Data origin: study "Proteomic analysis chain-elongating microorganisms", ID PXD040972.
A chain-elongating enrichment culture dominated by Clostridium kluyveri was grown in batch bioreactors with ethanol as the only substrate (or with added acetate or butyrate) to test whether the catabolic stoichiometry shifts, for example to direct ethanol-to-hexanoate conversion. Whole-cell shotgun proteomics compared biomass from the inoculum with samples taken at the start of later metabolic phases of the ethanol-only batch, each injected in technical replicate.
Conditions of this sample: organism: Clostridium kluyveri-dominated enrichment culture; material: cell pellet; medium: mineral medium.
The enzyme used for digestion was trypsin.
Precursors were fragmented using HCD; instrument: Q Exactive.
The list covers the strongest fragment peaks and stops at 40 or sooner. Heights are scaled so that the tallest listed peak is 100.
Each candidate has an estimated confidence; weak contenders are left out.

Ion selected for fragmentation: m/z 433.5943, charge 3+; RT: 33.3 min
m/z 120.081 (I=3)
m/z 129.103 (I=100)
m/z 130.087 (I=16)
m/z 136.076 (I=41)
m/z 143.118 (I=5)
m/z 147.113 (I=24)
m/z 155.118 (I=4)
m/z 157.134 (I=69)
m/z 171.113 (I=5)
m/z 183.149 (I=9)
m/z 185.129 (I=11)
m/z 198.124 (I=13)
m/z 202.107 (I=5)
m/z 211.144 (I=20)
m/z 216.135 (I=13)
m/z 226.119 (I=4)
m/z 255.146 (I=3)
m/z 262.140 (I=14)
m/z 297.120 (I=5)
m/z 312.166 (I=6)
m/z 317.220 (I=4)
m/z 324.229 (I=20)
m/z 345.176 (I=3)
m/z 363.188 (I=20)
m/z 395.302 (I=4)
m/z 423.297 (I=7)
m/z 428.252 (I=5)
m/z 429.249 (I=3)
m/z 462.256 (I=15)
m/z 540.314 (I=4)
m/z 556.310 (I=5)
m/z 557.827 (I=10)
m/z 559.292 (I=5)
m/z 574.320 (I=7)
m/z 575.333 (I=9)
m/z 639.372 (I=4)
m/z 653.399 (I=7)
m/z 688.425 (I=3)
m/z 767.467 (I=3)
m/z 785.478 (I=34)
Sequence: ALGGSKPLIVTDK, confident
Modified residues: none; Monoisotopic mass: 1297.7606 Da; Precursor error: +0.4 ppm
Annotation:
y1-H2O 129.103
y1-NH3 130.087
internal-LG-CO 143.118
y1 147.113
a2 157.134
internal-LG 171.113
internal-PL-CO 183.149
b2 185.129
internal-SK-H2O 198.124
internal-PL 211.144
internal-SK 216.135
y2 262.140
internal-PLI 324.229
y3-H2O 345.176
y3 363.188
internal-PLIV 423.297
y4 462.256
y11(2+) 557.827
internal-PLIVTD 639.372
y6 688.425
y7-H2O 767.467
y7 785.478